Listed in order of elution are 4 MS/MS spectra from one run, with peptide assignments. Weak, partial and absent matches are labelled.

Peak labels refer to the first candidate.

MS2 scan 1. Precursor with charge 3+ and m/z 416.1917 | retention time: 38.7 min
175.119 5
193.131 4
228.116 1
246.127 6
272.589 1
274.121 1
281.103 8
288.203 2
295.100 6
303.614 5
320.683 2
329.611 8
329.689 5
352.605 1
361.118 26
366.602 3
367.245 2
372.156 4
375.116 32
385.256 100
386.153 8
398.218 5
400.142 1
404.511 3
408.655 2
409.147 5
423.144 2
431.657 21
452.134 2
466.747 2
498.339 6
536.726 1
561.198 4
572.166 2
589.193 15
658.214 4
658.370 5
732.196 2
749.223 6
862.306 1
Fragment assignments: y1 +R = 175.119, y2 +L = 288.203, y3 +P = 385.256, y3++ = 193.131, y4 +I = 498.339, y5 +C(+57.02) = 658.370, y5++ = 329.689, y6++ +H = 398.218, y7++ +H = 466.747, b4 = 452.134, b5 +H = 589.193, b5++ = 295.100, b6 +C(+57.02) = 749.223, b6++ = 375.116, b7 +I = 862.306, b7++ = 431.657, b9++ +PL = 536.726, y3-H2O = 367.245, b5-NH3 = 572.166, b6-NH3 = 732.196, b6-NH3++ = 366.602, b7-NH3++ = 423.144, a5 = 561.198, internal-C(+57.02)I-CO = 246.127, internal-C(+57.02)I = 274.121
Top hit: C(+39.99)GNHHC(+57.02)IPLR, probability 70%; else something unlisted, probability 30%

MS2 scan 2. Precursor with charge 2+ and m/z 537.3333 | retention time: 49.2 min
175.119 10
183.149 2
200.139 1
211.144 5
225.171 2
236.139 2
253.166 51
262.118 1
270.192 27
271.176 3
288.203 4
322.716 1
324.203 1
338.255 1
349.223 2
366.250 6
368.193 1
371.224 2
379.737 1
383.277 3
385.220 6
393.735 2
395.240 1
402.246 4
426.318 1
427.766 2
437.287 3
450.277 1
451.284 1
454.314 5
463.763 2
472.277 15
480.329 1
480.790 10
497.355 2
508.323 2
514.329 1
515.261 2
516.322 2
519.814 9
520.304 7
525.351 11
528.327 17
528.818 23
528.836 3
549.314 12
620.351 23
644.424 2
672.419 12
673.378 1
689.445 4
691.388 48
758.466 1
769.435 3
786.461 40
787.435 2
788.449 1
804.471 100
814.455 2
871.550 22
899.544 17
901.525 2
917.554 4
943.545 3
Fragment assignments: y1 +R = 175.119, y2 +I = 288.203, y3 +N = 402.246, y4 +F = 549.314, y5 +A = 620.351, y6 +A = 691.388, y7 +I = 804.471, y8++ +R = 480.790, b2 +LR = 270.192, b3 +I = 383.277, b4 +A = 454.314, b5 +A = 525.351, b6 +F = 672.419, b7 +N = 786.461, b7++ = 393.735, b8 +I = 899.544, b8++ = 450.277, y2-NH3 = 271.176, y3-NH3 = 385.220, y8-NH3 = 943.545, y8-NH3++ = 472.277, b2-NH3 = 253.166, b3-NH3 = 366.250, b4-NH3 = 437.287, b5-NH3 = 508.323, b7-NH3 = 769.435, a4 = 426.318, a5 = 497.355, a6 = 644.424, a7 = 758.466, a8 = 871.550, parent-H2O++ = 528.327, parent-NH3++ = 528.818, internal-FN = 262.118
Top hit: LRIAAFNIR, probability 99%
Modified residues: none | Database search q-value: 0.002 | Specificity: one end was not made by the enzyme

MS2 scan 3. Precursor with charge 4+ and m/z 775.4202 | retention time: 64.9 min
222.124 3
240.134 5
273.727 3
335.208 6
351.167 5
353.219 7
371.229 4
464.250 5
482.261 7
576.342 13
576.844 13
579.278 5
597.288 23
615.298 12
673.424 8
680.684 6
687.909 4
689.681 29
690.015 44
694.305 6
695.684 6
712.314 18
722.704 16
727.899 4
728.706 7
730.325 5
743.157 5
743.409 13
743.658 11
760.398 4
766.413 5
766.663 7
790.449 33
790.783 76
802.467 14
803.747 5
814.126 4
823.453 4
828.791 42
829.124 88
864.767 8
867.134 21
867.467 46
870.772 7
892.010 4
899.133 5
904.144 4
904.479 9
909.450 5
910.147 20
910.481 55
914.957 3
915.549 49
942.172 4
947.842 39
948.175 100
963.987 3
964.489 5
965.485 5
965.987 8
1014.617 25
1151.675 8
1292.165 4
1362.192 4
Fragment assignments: y6 = 673.424, y7 +E = 802.467, y8 +L = 915.549, y9 +V = 1014.617, y10 +H = 1151.675, y10++ = 576.342, y20+++ = 790.449, y21+++ +N(+0.98) = 828.791, y22+++ +D = 867.134, y23+++ +E = 910.147, y24+++ +I = 947.842, y25++++ +K = 743.157, b3 +EKI = 371.229, b5 +ED = 615.298, b6 +N(+0.98) = 730.325, b17+++ = 695.684, b18+++ +V = 728.706, y12-H2O++ = 687.909, b2-H2O = 240.134, b3-H2O = 353.219, b4-H2O = 482.261, b5-H2O = 597.288, b6-H2O = 712.314, b16-H2O++ = 965.485, b16-NH3++ = 965.987, b23-NH3++ = 1362.192, y10++ isotope = 576.844, y25++++ isotope = 743.409, y25++++ 2nd isotope = 743.658, y20+++ isotope = 790.783, y21+++ isotope = 829.124, y22+++ isotope = 867.467, y23+++ isotope = 910.481, y24+++ isotope = 948.175
Top hit: EKIEDN(+0.98)GNFRLFLEQIHVLENSLVLK, probability 85%; else something unlisted, probability 15%
Modified residues: deamidation on N6 | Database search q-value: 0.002

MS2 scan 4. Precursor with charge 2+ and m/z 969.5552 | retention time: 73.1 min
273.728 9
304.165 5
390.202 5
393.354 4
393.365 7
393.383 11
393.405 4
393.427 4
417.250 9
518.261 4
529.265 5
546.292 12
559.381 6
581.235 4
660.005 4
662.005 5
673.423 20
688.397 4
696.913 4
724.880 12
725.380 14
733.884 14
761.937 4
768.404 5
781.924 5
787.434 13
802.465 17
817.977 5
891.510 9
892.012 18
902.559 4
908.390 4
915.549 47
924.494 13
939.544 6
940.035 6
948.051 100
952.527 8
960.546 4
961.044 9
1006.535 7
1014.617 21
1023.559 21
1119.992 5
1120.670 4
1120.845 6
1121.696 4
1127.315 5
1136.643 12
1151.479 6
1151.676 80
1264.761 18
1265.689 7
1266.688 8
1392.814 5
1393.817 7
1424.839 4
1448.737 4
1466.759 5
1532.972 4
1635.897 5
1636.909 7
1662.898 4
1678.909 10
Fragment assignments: y5 = 559.381, y6 +N = 673.423, y7 +E = 802.465, y8 +L = 915.549, y9 +V = 1014.617, y10 +H = 1151.676, y11 +I = 1264.761, y12 +Q = 1392.814, y12++ = 696.913, y14++ +LE = 817.977, y15++ +F = 891.510, b2 +(+43.01)-LF = 304.165, b3 +L = 417.250, b4 +E = 546.292, b6 +QI = 787.434, b7 +H = 924.494, b8 +V = 1023.559, b9 +L = 1136.643, b10 +E = 1265.689, b12 +NS = 1466.759, b12++ = 733.884, b14 +LV = 1678.909, y12-NH3++ = 688.397, b8-NH3 = 1006.535, b12-H2O++ = 724.880, parent-H2O++ = 960.546, parent-NH3++ = 961.044, internal-FLE = 390.202, internal-FLEQ = 518.261, b12-H2O++ isotope = 725.380, y15++ isotope = 892.012, b10 isotope = 1266.688, y12 isotope = 1393.817
Top hit: (+43.01)-LFLEQIHVLENSLVLK, probability 80%; else something unlisted, probability 20%

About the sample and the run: This one is from Mus musculus. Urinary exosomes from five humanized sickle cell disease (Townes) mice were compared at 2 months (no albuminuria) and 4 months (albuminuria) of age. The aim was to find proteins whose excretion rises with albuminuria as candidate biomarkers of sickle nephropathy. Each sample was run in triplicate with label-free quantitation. Experimental condition: genotype: humanized sickle cell disease (Townes); material: urinary exosomes. Enzymatic digestion was performed using trypsin. The spectra come from LTQ Orbitrap, and fragmentation was by CID.